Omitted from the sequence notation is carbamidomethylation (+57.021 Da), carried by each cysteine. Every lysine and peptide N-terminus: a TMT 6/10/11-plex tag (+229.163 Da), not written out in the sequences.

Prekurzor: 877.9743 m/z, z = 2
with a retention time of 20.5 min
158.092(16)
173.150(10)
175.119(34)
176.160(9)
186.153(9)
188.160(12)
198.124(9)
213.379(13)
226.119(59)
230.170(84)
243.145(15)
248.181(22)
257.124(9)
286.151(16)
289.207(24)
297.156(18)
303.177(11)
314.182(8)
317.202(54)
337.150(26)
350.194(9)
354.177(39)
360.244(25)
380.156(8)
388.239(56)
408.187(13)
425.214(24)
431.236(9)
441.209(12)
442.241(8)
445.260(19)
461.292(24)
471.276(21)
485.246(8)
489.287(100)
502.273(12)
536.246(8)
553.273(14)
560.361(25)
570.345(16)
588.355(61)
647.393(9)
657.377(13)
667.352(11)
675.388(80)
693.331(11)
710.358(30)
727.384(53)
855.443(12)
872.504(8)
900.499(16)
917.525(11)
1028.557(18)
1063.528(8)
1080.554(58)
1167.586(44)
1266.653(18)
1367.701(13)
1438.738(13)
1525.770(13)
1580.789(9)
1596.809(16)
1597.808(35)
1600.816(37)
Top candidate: SATVSPQQPQAQQR (high, 99%)
Modifications: only the fixed ones; Mass error: +3.8 ppm; Intensity explained: 78%; Bonds covered: 11 of 13; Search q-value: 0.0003; From protein: Sorbin and SH3 domain-containing protein 1 (Sorbs1, Q62417); Protein's organism: Mus musculus; Precursor neutral mass: 1753.934 Da
Peaks accounted for: 158.092 [y1-NH3], 175.119 [y1], 198.124 [int. PQ-CO], 226.119 [int. PQ], 230.170 [cleaved tag], 257.124 [int. QQ], 286.151 [y2-NH3], 289.207 [a1], 297.156 [int. PQA], 303.177 [y2], 317.202 [b1], 354.177 [int. PQQ], 360.244 [a2], 388.239 [b2], 425.214 [int. QPQA], 431.236 [y3], 441.209 [int. SPQQ], 461.292 [a3], 471.276 [b3-H2O], 485.246 [y4-NH3], 489.287 [b3], 502.273 [y4], 553.273 [int. PQAQQ], 560.361 [a4], 570.345 [b4-H2O], 588.355 [b4], 647.393 [a5], 657.377 [b5-H2O], 675.388 [b5], 710.358 [y6-NH3], 727.384 [y6], 855.443 [y7], 872.504 [a7], 900.499 [b7], 1028.557 [b8], 1063.528 [y9-NH3], 1080.554 [y9], 1167.586 [y10], 1266.653 [y11], 1367.701 [y12], 1438.738 [y13]

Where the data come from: The specimen is from Mus musculus. Sample details: run type: fraction series; material: hippocampus; time: 12 months of age; extract: RIPA-insoluble fraction (8 M urea, 2% SDS); tmt mix: wild type and N40K transgenic; fraction: 29. Enzyme used for proteolysis: trypsin. Acquisition: HCD on Q Exactive HF.